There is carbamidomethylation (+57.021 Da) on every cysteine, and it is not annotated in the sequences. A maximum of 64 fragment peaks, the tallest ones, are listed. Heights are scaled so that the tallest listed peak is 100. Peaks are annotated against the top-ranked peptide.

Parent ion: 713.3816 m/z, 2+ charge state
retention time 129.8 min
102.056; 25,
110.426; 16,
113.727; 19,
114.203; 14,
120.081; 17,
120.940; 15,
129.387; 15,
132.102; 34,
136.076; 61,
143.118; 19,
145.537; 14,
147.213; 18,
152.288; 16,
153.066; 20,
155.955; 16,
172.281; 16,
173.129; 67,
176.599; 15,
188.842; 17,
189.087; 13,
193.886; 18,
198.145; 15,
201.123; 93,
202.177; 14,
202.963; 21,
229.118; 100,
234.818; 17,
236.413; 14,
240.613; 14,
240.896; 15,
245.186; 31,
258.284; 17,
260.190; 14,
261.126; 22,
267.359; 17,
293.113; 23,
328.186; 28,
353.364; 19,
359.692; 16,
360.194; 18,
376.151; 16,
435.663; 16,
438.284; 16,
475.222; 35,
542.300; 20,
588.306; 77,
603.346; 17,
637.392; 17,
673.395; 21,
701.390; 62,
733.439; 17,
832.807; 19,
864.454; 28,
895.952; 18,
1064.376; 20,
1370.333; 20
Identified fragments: {"132.10": "y1 +L", "245.19": "y2 +L", "229.12": "b2 +DL", "328.19": "b3 +V", "475.22": "b4 +M[Oxidation]", "588.31": "b5 +L", "701.39": "b6 +L", "864.45": "b7 +Y", "637.39": "b6-CH4SO", "201.12": "a2", "673.40": "a6", "360.19": "internal-LVM[Oxidation]", "102.06": "E immonium", "136.08": "Y immonium"}
Putative IDs:
#1 DLVM[Oxidation]LLYETSLL | 0.99
PTMs: oxidation on M4
Elemental formula: C65H108N12O21S
Calculated monoisotopic mass: 1424.7473 Da
Error: +1.0 ppm
Matched intensity: 45%
Observed mass: 1424.749 Da
Cleavage: one end was not made by the enzyme
Order not shown by the fragments: D1-L2, E8-S10

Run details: The protease used was trypsin. Measurements were performed with Q Exactive as the instrument.